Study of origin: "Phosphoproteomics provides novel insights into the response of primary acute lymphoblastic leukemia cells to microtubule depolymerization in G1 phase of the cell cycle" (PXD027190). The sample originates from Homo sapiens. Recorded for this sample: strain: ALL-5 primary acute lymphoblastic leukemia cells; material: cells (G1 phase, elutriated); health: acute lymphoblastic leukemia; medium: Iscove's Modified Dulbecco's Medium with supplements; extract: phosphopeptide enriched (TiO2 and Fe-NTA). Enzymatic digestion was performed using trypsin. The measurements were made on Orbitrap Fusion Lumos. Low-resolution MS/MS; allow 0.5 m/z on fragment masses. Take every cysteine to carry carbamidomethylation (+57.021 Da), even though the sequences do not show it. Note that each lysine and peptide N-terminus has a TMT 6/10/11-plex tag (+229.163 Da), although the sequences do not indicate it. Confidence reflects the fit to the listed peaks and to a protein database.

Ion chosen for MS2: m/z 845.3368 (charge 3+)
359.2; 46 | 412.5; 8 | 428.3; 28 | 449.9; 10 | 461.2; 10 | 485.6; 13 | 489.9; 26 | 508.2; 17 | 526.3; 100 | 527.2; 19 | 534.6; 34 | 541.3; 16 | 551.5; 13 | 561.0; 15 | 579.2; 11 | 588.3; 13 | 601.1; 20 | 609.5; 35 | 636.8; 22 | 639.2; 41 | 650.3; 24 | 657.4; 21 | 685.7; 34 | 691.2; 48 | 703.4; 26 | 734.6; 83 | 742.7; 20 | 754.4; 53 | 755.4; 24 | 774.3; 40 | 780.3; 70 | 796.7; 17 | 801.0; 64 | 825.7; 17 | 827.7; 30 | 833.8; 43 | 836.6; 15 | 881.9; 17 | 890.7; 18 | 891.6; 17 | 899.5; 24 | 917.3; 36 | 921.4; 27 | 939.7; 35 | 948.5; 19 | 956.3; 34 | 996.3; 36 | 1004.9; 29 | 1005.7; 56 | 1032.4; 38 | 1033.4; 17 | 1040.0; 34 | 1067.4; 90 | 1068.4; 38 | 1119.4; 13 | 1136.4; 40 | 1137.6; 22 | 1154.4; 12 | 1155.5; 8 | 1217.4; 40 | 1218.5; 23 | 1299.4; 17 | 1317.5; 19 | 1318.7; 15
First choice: QDDS[+79.9663]PSGASYGQDYDLS[+79.9663]PSR, 80% / QDDS[+79.9663]PSGASYGQDYDLSPS[+79.9663]R, 10% / QDDSPS[+79.9663]GASYGQDYDLS[+79.9663]PSR, 5%
The doubt is over which residue is modified.
Source protein: Cyclin-dependent kinase 12 (CDK12, Q9NYV4)
Location: 233-252
Fragment assignments for the first candidate:
359.2: y3
526.3: y4
639.2: y5
754.4: y6
917.3: y7
1032.4: y8
1217.4: y10
609.5: y10^2
691.2: y11^2
734.6: y12^2
588.3: b3
996.3: b7
1067.4: b8
1154.4: b9
1317.5: b10
948.5: b15^2
1004.9: b16^2
428.3: y4-H3PO4
508.2: y4-H2O
541.3: y5-H3PO4
1119.4: y10-H3PO4
657.4: b4-H3PO4
921.4: b6-H2O
650.3: b10-H2O^2
890.7: y16^2 or b14^2
899.5: b15-H3PO4^2 or y7-H2O
527.2: y4 M+1
755.4: y6 M+1
1033.4: y8 M+1
1068.4: b8 M+1
1155.5: b9 M+1
1218.5: y10 M+1